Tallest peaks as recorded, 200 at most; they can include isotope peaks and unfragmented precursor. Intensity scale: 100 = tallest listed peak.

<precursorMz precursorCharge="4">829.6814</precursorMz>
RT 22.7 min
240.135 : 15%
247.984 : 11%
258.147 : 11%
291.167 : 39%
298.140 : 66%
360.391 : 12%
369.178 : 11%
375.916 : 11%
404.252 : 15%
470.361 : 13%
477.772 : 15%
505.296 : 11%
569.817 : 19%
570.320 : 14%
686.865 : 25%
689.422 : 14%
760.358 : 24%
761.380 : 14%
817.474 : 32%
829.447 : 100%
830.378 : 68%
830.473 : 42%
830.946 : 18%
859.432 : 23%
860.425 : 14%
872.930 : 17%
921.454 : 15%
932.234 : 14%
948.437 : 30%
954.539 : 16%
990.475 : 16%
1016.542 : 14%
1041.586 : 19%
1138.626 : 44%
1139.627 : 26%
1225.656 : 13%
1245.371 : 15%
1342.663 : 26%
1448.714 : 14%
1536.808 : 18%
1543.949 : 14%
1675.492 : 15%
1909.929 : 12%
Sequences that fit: {"KAPAEPDTHPRVETTVVDFSPSHQALTLSGK": "90%"}
PTMs: none
Elemental formula: C145H231N41O48
Theoretical neutral mass: 3314.6895 Da
Error: +2.1 ppm
Share of listed intensity explained: 42%
Bond coverage: 10 of 30
From protein: Putative Acriflavine resistance protein A (NITMOv2_2411, A0A0K2GCZ0)
Residues: 48-78
Protein's organism: Nitrospira moscoviensis
Precursor neutral mass: 3314.696 Da
Stretches of unproven order: K1-D18, A25-L26, S29-K31
Explained peaks:
ion	m/z
b5-H2O²⁺	240.135
int(LSG)	258.147
y3	291.167
int(PAE)	298.140
int(APAE)	369.178
y4	404.252
y9²⁺	477.772
y5	505.296
y11²⁺	569.817
y11²⁺+i	570.320
y13²⁺	686.865
y7	689.422
y8	817.474
y9	954.539
y10	1041.586
y11	1138.626
y11+i	1139.627
y12	1225.656

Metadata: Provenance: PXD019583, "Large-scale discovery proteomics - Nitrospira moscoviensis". The material is from Nitrospira moscoviensis. Sample details: strain: M-1; genome: NZ_CP011801.1; material: cells; medium: NOB mineral salts medium with nitrite; setting: membrane bioreactor, steady state; extract: membrane protein fraction (DDM solubilised). The protein sample was treated with trypsin for digestion. Data were collected on Q Exactive.